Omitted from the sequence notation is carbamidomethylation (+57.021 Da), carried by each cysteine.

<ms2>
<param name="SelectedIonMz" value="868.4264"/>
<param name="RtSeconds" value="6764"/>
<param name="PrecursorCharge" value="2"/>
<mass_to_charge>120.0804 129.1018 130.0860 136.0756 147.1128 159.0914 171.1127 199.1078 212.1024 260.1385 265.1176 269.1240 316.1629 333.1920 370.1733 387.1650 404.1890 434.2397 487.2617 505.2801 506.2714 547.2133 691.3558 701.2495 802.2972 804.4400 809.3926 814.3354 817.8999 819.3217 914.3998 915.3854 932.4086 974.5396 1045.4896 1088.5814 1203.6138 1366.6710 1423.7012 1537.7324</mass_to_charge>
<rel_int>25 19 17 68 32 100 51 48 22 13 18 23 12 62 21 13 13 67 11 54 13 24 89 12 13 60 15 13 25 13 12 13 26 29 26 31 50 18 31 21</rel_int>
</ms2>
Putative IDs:
  TPNGYDNGIIWATWK (firm)
Mods: none
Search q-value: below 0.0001
Protein: Fibrinogen gamma chain (FGG, P02679)
Species: Homo sapiens
Precursor neutral mass: 1734.838 Da
Peak assignments:
* 159.0914 = imm W
* 691.3558 = y5
* 136.0756 = imm Y
* 434.2397 = y3
* 333.1920 = y2
* 804.4400 = y6
* 505.2801 = y4
* 171.1127 = a2
* 1203.6138 = y10
* 199.1078 = b2
* 147.1128 = y1
* 1088.5814 = y9
* 1423.7012 = y12
* 974.5396 = y8
* 932.4086 = b9
* 1045.4896 = b10
* 817.8999 = y14++
* 547.2133 = internal-PNGYD
* 269.1240 = internal-PNG
* 212.1024 = internal-PN
* 1537.7324 = y13
* 370.1733 = b4
* 129.1018 = y1-H2O
* 1366.6710 = y11
* 130.0860 = y1-NH3
* 809.3926 = y14-NH3++
* 915.3854 = b9-NH3
* 819.3217 = b8
* 802.2972 = b8-NH3
* 914.3998 = b9-H2O
* 316.1629 = y2-NH3
* 487.2617 = y4-H2O

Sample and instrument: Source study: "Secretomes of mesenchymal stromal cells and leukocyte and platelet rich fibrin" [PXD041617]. Sampled organism(s): Homo sapiens. Conditioned media (48 h supplement-free culture or L-PRF), 3 kDa ultrafiltration, BCA assay, 10 µg protein trypsin digested; 0.5 µg peptides on Ultimate 3000 nano-LC with Orbitrap Exploris 480, label-free quantitation. Recorded for this sample: material: L-PRF conditioned medium; extract: conditioned medium, 3 kDa ultrafiltration. Digest: trypsin. Which fragmentation method? HCD.